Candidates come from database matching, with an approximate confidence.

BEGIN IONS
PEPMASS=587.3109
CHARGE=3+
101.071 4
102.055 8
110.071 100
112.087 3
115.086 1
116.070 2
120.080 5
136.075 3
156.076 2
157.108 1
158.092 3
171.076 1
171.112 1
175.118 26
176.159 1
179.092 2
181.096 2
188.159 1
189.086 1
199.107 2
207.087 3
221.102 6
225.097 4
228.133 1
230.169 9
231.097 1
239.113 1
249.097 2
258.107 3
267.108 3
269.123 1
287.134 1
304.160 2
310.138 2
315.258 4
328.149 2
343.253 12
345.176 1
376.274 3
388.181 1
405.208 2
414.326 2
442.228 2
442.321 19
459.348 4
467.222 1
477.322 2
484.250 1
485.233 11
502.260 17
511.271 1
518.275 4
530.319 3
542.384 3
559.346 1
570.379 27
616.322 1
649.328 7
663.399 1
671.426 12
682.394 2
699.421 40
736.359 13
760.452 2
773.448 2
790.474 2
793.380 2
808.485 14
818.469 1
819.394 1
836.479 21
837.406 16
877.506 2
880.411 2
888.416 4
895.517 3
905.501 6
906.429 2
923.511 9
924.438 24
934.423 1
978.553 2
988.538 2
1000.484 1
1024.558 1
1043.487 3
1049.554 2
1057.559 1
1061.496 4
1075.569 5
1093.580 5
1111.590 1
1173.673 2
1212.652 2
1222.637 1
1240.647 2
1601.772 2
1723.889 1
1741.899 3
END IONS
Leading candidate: (tmt)-LVQEHSTSFPTER
Assignment confidence: 99%
PTMs: a TMT 6/10/11-plex tag on the N-terminus | Formula: C74[13C]4H123N20[15N]O25 | Calculated mass: 1758.9104 Da | Bonds covered: 12 of 12 | Protein match: Protein SSUH2 homolog (NEMVEDRAFT_v1g100491, A7S166) | Species: Nematostella vectensis | Neutral mass: 1758.911 Da | Order not shown by the fragments: none
Assignments: imm(Q) = 101.071, imm(E) = 102.055, imm(H) = 110.071, imm(R-17) = 112.087, imm(F) = 120.080, y1-18 = 157.108, y1-17 = 158.092, internal-ST-18 = 171.076, internal-PT-28 = 171.112, y1 = 175.118, internal-PT-18 = 181.096, internal-ST = 189.086, internal-PT = 199.107, internal-HS-18 = 207.087, internal-HS = 225.097, internal-VQ = 228.133, whole tag = 230.169, internal-TE = 231.097, internal-EH-28 = 239.113, internal-EH-18 = 249.097, internal-QE = 258.107, internal-EH = 267.108, y2-17 = 287.134, y2 = 304.160, internal-PTE-18 = 310.138, a1 = 315.258, internal-PTE = 328.149, b1 = 343.253, y3-17 = 388.181, y3 = 405.208, a2 = 414.326, b2 = 442.321, y4-18 = 484.250, y4-17 = 485.233, y4 = 502.260, a3 = 542.384, b3 = 570.379, y5 = 649.328, a4 = 671.426, b4-17 = 682.394, b4 = 699.421, y6 = 736.359, a5 = 808.485, b5-18 = 818.469, y7-18 = 819.394, b5 = 836.479, y7 = 837.406, a6 = 895.517, b6-18 = 905.501, y8-18 = 906.429, b6 = 923.511, y8 = 924.438, b7 = 1024.558, y9-18 = 1043.487, y9 = 1061.496, b8-18 = 1093.580, b8 = 1111.590, b9-18 = 1240.647

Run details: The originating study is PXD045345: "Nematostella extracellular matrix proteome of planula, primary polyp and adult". Sample from Nematostella vectensis. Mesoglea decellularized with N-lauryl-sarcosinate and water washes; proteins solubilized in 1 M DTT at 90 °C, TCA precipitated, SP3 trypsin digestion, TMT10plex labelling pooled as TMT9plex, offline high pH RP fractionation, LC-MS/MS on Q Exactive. Recorded for this sample: material: decellularized mesoglea (extracellular matrix). Proteins were subjected to digestion with trypsin. These spectra were measured on Q Exactive.